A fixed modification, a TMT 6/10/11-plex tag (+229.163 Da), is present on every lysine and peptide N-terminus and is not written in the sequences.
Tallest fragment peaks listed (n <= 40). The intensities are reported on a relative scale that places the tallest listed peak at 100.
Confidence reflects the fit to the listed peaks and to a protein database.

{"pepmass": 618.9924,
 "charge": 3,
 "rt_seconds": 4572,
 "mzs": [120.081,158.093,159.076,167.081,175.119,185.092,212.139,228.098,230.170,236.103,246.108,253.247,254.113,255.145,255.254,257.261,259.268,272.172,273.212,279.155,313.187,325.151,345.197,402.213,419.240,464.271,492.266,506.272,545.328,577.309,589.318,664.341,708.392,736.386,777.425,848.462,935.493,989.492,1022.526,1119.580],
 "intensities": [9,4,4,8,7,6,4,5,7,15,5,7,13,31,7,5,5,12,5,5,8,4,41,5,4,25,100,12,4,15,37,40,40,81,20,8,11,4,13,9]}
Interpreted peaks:
492.27 → b2
736.39 → b4
345.20 → b1
664.34 → y6
708.39 → a4
589.32 → b3
255.15 → y2-NH3
464.27 → a2
777.43 → y7
577.31 → y5
1022.53 → y10
506.27 → y4
272.17 → y2
935.49 → y9
120.08 → imm. F
1119.58 → y11
167.08 → internal-PS-H2O
848.46 → y8
175.12 → y1
230.17 → tag ion
185.09 → internal-PS
246.11 → internal-SSA
402.21 → y3-NH3
228.10 → internal-SSA-H2O
158.09 → y1-NH3
989.49 → b7-H2O
419.24 → y3
159.08 → internal-SA
Proposed peptides: {"DFPFPSSALSASFPR": "very high, 99%"}
Chemical formula: C84[13C]4H128N19[15N]O24
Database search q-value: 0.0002
Protein match: Heat shock protein (KIW84_072960, Q8H1A6)
Protein positions: 29-43

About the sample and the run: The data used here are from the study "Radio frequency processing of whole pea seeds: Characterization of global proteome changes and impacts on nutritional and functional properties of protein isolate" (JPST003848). Source organism: Lathyrus oleraceus subsp. oleraceus. Conditions of this sample: material: seed protein isolate. Proteolysis: trypsin. For these measurements the instrument was Q Exactive.